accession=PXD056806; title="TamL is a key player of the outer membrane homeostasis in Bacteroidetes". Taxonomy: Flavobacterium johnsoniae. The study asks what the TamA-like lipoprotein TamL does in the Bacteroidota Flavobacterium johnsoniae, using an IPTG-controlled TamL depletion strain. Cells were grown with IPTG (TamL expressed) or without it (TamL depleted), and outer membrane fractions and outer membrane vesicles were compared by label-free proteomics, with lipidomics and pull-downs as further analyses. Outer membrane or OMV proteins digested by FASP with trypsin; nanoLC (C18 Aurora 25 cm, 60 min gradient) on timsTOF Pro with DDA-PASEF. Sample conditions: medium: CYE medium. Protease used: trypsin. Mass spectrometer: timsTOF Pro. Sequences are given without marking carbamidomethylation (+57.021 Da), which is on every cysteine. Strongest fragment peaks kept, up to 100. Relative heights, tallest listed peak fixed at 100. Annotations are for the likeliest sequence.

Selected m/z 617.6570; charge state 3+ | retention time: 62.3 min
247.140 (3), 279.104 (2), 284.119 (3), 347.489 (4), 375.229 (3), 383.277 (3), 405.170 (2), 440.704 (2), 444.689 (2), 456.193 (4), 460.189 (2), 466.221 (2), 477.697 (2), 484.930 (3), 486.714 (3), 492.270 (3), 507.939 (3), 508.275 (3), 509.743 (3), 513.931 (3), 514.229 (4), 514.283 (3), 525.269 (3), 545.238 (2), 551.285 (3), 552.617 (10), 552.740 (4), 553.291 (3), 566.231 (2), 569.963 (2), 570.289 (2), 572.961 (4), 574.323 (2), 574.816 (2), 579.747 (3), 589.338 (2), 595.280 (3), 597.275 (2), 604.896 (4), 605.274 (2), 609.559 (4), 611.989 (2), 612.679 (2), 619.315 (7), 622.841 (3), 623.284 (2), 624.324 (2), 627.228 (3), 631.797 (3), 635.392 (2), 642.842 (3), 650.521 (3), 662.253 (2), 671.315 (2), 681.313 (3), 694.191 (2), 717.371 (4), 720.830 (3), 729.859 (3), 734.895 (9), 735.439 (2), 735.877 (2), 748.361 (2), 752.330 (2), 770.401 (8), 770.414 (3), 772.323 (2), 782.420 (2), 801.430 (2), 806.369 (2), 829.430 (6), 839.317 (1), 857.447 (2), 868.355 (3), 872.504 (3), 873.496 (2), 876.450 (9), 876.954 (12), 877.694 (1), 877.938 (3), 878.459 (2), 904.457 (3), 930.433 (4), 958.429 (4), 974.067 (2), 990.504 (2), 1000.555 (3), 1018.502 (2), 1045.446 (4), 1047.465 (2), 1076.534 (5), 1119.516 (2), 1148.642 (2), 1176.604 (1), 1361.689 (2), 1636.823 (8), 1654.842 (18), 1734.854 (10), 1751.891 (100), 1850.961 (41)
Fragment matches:
| m/z | ion |
|---|---|
| 735.439 | y7 |
| 872.504 | y8 +H |
| 1000.555 | y9 +Q |
| 574.323 | y10(2+) +F |
| 642.842 | y11(2+) +H |
| 734.895 | y13(2+) +PS |
| 770.401 | y14(2+) +A |
| 1654.842 | y15 +D |
| 1751.891 | y16 +P |
| 876.450 | y16(2+) |
| 729.859 | b14(2+) |
| 492.270 | y9-17(2+) |
| 1636.823 | y15-18 |
| 1734.854 | y16-17 |
| 611.989 | p-17(3+) |
| 1850.961 | p |
| 597.275 | internal-PSHFQ |
| 605.274 | internal-PDAPSH |
| 876.954 | y16(2+)+i |
Hits:
1) VPDAPSHFQHTAGLVFK 0.99
PTMs: none
Chemical formula: C86H127N23O23
Monoisotopic mass: 1849.9475 Da
Mass error: +0.9 ppm
Cleavages seen: 10 of 16
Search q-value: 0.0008